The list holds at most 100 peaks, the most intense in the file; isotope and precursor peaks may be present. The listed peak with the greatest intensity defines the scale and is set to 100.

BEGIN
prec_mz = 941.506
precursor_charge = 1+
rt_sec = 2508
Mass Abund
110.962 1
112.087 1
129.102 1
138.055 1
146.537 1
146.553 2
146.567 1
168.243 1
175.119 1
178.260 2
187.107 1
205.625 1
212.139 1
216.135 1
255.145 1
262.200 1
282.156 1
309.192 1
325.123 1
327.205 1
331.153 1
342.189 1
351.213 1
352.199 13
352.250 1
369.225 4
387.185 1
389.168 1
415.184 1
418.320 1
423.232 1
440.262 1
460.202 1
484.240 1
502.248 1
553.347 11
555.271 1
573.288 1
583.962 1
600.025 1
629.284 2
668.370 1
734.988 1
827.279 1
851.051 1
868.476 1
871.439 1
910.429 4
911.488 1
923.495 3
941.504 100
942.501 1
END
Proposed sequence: SVSDLAPPR [firm, 99%]
Modified residues: none; Calculated monoisotopic mass: 940.4978 Da; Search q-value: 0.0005; Source protein: Anaphase-promoting complex subunit 16 (ANAPC16, Q96DE5); Residues: 24-32; Taxon: Homo sapiens; Residues whose order the peaks leave open: S1-V2
Peak assignments:
y1	175.119
y3	369.225
y4	440.262
y5	553.347
y6	668.370
b2	187.107
b4	389.168
b5	502.248
b6	573.288
y3-H2O	351.213
y4-NH3	423.232
b5-H2O	484.240
b6-H2O	555.271
parent-H2O	923.495
parent	941.504
internal SDLA	387.185
immonium R-NH3	112.087
parent 13C	942.501

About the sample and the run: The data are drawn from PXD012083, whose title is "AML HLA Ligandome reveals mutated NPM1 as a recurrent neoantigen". Organism: Homo sapiens. Conditions of this sample: clinical group: acute myeloid leukemia; extract: HLA-bound peptides (immunoprecipitation). These peptides were analyzed without prior protease digestion. Fragmentation method: HCD.